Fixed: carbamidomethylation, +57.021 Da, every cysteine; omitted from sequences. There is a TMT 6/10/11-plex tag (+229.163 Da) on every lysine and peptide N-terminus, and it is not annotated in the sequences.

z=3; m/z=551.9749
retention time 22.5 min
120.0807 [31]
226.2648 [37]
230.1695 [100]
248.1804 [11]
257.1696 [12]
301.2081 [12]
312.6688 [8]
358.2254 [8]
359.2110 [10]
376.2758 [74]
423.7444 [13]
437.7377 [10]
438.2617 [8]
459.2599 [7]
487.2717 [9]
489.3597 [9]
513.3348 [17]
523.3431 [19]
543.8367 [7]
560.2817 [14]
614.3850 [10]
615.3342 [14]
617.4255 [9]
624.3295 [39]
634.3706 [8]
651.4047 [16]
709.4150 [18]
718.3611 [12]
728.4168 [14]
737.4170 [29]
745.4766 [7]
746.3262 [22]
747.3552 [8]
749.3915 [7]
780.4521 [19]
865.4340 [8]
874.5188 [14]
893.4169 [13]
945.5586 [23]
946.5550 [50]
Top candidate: AHGELHEQFK (secure, 99%)
Intensity explained: 53%; Bonds covered: 8 of 9; Species: Homo sapiens; Order not shown by the fragments: G3-E4
Peak labels:
* 120.0807 = immonium F
* 230.1695 = intact tag
* 301.2081 = b1
* 312.6688 = b4 2+
* 376.2758 = y1
* 437.7377 = b6 2+
* 438.2617 = b2
* 459.2599 = y5 2+
* 523.3431 = y2
* 624.3295 = b4
* 634.3706 = y3-NH3
* 651.4047 = y3
* 709.4150 = a5
* 737.4170 = b5
* 780.4521 = y4

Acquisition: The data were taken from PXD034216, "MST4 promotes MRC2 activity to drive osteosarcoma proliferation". The sample under study is from Homo sapiens. The sample: strain: SaOS-2; material: osteosarcoma cells; tmt mix: MST4 overexpression and empty vector control, three replicates each. Proteolysis was carried out with trypsin. MS2 spectra: HCD, acquired on Orbitrap Fusion.